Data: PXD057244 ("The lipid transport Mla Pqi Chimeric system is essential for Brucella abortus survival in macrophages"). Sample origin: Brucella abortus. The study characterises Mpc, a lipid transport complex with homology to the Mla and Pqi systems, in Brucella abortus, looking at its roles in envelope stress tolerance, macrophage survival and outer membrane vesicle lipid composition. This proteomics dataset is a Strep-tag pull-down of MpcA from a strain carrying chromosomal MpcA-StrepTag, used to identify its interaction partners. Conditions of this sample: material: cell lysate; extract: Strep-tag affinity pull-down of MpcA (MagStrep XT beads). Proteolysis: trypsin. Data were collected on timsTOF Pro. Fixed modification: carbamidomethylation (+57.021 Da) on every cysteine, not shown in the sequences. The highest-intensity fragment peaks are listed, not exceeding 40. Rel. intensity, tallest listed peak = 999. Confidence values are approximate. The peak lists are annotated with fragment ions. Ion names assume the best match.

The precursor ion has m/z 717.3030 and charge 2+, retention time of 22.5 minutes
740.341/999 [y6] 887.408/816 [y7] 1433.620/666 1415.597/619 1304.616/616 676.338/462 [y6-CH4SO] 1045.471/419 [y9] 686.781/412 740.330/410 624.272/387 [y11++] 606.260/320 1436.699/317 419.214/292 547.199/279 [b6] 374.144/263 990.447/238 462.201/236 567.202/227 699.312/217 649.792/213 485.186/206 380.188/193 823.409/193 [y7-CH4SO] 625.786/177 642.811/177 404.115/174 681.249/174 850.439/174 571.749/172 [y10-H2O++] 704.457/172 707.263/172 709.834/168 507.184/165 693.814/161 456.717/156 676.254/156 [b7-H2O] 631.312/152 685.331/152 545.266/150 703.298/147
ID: ADSN[Deamidated]GTFSYAM[Oxidation]PR
Probability: 0.85
Lower-ranked matches: other (prob. 0.15)
Modifications: deamidation on N4 and oxidation on M11; Chemical formula: C60H88N16O23S; Matched intensity: 33%; Bonds covered: 4 of 12; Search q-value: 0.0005; Protein match: Hypothetical lipoprotein (BruAb1_1361, Q57CE2)